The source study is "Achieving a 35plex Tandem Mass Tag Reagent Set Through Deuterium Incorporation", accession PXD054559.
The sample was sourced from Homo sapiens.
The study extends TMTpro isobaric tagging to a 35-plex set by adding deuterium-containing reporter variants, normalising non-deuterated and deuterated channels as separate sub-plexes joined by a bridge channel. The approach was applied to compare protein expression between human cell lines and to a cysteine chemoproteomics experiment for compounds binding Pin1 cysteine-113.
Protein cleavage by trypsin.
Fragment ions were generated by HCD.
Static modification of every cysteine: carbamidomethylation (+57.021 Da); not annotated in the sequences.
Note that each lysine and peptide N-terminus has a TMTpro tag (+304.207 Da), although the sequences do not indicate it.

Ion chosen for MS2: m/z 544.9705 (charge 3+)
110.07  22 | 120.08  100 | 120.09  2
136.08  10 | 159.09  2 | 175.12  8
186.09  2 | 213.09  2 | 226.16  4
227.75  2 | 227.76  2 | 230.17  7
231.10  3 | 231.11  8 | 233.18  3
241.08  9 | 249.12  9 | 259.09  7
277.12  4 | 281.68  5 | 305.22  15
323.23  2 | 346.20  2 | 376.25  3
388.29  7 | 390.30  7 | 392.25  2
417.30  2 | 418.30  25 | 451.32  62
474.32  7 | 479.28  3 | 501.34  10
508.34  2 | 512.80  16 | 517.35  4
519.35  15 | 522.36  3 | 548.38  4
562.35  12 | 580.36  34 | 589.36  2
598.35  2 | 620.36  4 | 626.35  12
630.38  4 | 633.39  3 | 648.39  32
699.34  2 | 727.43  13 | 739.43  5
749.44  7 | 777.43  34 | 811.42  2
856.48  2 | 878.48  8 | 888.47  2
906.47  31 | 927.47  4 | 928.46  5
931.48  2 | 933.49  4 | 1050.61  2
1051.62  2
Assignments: y(1) 451.32, y(1)(2+) 226.16, y(2) 580.36, y(3) 727.43, y(4) 856.48, b(1) 418.30, b(2) 519.35, b(3) 648.39, b(4) 777.43, b(5) 906.47, y(2)-H2O 562.35, y(2)-H2O(2+) 281.68, b(2)-H2O 501.34, b(3)-H2O 630.38, b(5)-H2O 888.47, a(1) 390.30, a(4) 749.44, a(5) 878.48, int(TE-H2O) 213.09, int(TE) 231.10, int(EE-H2O) 241.08, int(EF-CO) 249.12, int(EE) 259.09, int(EF) 277.12, F immonium 120.08, tag ion 305.22
Proposed peptides: {"ITEEEFEK": "99%"}
Calculated mass: 1631.8903 Da | Bonds covered: 7 of 7 | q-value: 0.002 | Protein: ATP-dependent RNA helicase DDX55 (DDX55, Q8NHQ9) | Protein positions: 569-576 | Measured neutral mass: 1631.890 Da | Order not shown by the fragments: none